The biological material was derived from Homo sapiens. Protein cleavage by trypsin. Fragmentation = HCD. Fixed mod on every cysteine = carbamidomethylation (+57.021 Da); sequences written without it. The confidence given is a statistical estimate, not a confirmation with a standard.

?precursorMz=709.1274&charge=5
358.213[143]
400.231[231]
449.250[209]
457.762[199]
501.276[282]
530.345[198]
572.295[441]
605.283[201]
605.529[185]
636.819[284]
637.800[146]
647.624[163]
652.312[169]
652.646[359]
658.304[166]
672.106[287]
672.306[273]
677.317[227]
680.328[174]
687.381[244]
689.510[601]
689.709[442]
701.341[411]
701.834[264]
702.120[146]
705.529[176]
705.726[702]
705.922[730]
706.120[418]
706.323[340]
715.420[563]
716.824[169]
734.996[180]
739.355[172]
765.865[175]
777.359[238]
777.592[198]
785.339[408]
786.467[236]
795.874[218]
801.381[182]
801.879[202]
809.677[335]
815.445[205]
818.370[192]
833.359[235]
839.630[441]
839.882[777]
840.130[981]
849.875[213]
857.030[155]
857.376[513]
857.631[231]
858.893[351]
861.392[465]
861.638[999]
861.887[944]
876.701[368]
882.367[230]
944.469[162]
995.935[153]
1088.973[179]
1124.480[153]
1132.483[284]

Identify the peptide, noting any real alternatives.
VSSYKDWEESKDDQKDAEEEGGDQAGQNIRK
Confidence: 99%

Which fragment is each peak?
y6++ 358.213
y8-NH3++ 449.250
y8++ 457.762
y4 530.345
y11++ 572.295
y12++ 636.819
b16+++ 647.624
y18+++ 658.304
b6 680.328
y13++ 701.341
precursor-H2O^5 705.529
precursor-NH3^5 705.726
precursor-NH3^5 M+1 705.922
precursor-NH3^5 M+2 706.120
precursor-NH3^5 M+3 706.323
y6 715.420
y20+++ 734.996
y14++ 765.865
b13++ 785.339
y7 786.467
y15++ 801.381
y15++ M+1 801.879
y16-H2O++ 849.875
y16++ 858.893
b23+++ 876.701
b9 1124.480
b30+++ 1132.483

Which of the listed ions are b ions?
b6, b9, b13, b16, b23 and b30.